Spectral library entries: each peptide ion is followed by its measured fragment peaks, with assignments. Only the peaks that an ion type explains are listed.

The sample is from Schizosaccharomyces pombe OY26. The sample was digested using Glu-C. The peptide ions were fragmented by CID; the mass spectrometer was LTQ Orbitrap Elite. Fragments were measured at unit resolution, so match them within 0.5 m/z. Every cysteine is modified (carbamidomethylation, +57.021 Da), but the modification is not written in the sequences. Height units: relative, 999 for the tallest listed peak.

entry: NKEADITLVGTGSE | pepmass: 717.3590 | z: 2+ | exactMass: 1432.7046
m/z | RelativeIntensity | Annotation
--- | --- | ---
274.17 | 37 | y3-H2O
292.14 | 38 | y3
432.16 | 198 | y5-H2O
443.20 | 64 | b4
450.20 | 420 | y5
451.20 | 47 | y5 iso1
531.26 | 84 | y6-H2O
540.24 | 38 | b5-H2O
549.30 | 280 | y6
550.27 | 49 | y6 iso1
558.36 | 58 | b5
653.42 | 45 | b6-H2O
662.38 | 169 | y7
671.37 | 454 | b6
672.36 | 107 | b6 iso1
745.40 | 76 | y8-H2O
754.41 | 43 | b7-H2O
763.43 | 382 | y8
764.44 | 89 | y8 iso1
772.44 | 191 | b7
773.45 | 45 | b7 iso1
867.51 | 44 | b8-H2O
876.54 | 49 | y9
885.49 | 331 | b8
886.49 | 102 | b8 iso1
966.54 | 45 | b9-H2O
984.55 | 999 | b9
985.58 | 349 | b9 iso1
1041.57 | 61 | b10
1142.64 | 100 | b11
$$$$
Conf.: 99%